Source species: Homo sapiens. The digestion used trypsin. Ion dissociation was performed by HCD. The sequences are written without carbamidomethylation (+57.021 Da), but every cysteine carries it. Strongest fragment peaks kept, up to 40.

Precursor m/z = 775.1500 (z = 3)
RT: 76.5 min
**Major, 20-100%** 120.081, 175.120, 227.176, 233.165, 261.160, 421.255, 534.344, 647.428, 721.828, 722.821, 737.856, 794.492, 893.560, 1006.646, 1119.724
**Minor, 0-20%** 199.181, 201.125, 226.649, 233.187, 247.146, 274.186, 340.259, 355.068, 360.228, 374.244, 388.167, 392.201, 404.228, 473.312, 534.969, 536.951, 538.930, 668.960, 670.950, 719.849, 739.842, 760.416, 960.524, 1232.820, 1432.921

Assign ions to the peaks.
120.081 imm. F
175.120 y1
199.181 internal-LI-CO
201.125 internal-VT
227.176 internal-LI
233.165 a2
247.146 internal-VF
261.160 b2
274.186 y2
340.259 internal-LIL
360.228 internal-LVF
374.244 internal-FII
392.201 b3
404.228 y3-NH3
421.255 y3
473.312 internal-LLVF
534.344 y4
647.428 y5
760.416 b7-H2O
794.492 y6
893.560 y7
960.524 b9-H2O
1006.646 y8
1119.724 y9
1232.820 y10
1432.921 y12

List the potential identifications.
FIMVTSVISLILLVFIIFVR
Confidence: probable, 90%
Close rivals: -